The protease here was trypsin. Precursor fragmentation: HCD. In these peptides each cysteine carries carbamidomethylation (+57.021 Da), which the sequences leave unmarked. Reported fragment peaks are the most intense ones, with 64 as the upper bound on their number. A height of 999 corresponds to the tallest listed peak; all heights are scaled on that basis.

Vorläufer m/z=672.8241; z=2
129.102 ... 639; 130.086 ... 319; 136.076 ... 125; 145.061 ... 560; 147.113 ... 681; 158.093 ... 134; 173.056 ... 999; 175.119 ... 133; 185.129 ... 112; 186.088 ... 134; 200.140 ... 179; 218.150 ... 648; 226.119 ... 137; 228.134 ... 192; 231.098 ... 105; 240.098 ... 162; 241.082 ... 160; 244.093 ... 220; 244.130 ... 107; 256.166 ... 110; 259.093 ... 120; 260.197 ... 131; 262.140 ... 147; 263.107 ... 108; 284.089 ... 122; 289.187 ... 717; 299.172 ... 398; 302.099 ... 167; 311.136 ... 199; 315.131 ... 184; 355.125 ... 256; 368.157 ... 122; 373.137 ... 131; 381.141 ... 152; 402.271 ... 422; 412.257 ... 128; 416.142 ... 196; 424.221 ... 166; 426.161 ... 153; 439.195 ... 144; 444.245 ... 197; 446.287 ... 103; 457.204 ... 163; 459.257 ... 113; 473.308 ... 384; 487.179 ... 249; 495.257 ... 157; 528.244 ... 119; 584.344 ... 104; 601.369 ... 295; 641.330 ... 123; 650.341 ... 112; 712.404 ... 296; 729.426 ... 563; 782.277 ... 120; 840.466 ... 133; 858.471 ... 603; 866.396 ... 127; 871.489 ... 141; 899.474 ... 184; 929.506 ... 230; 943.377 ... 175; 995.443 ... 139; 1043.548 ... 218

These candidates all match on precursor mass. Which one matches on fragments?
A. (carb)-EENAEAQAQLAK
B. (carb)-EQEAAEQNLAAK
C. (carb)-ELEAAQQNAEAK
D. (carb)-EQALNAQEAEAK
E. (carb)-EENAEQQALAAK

It's E: (carb)-EENAEQQALAAK. b and y ions matched: 10 for A, 6 for B, 3 for C, 3 for D and 15 for E.

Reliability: 99%
Peak assignments:
129.102 y1-H2O+
130.086 y1-NH3+
145.061 a1+
147.113 y1+
158.093 int. NA-CO
173.056 b1+
185.129 int. AL
186.088 int. NA
200.140 y2-H2O+
218.150 y2+
244.093 int. EN
256.166 int. ALA
284.089 b2-H2O+
289.187 y3+
302.099 b2+
315.131 int. ENA
402.271 y4+
416.142 b3+
457.204 int. AEQQ
473.308 y5+
487.179 b4+
584.344 y6-NH3+
601.369 y6+
712.404 y7-NH3+
729.426 y7+
840.466 y8-H2O+
858.471 y8+
929.506 y9+
943.377 b8+
1043.548 y10+